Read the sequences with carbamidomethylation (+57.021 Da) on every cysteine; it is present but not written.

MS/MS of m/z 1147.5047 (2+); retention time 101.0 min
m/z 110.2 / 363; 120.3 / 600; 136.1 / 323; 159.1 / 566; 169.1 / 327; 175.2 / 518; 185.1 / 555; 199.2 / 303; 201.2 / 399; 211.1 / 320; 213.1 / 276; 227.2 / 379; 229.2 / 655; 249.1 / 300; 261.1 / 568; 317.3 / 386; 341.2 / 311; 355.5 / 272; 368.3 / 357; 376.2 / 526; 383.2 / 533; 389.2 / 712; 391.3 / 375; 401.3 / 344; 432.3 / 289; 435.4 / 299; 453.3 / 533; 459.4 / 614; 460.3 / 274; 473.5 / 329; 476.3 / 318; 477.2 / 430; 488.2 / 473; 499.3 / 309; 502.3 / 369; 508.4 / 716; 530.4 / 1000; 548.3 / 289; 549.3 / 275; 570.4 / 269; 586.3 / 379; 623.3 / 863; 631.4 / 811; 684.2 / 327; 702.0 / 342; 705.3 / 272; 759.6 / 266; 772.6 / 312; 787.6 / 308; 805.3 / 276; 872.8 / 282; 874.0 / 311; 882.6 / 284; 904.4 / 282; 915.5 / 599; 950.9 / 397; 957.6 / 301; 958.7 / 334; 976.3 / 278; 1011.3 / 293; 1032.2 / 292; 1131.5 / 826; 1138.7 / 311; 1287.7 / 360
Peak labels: y1 +R = 175.2, y3 +WF = 508.4, y4 +D = 623.3, y6 +YE = 915.5, y8 +SE = 1131.5, y10 +GV = 1287.7, y11²⁺ +N[+0.9840] = 702.0, y12²⁺ +D = 759.6, y15²⁺ +TAG = 874.0, b2 +DL = 229.2, b3 +F = 376.2, b4 +T = 477.2, b5 +A = 548.3, b2-H2O = 211.1, a2 = 201.2, parent-H2O²⁺ = 1138.7, immonium F = 120.3, immonium Y = 136.1, immonium W = 159.1
Proposed peptide: DLFTATAGDN[+0.9840]GVSEYEDWFR
Estimated probability: 0.80
Could also be: DLFTATAGDNGVSEYEDWFR via the M+1 peak (prob. 0.15)
Either deamidation, or the instrument picked a heavier isotope.
Taxon: Salmonella phage
Neutral mass: 2292.995 Da

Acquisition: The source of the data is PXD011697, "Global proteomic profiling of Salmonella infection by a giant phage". The sample was obtained from Salmonella phage SPN3US. The sample: material: cells; medium: M9CA medium with glucose. Enzymatic digestion was performed using trypsin. Tandem mass spectra were obtained on Orbitrap Fusion Lumos. Fragment masses are of low resolution, good to about 0.5 m/z.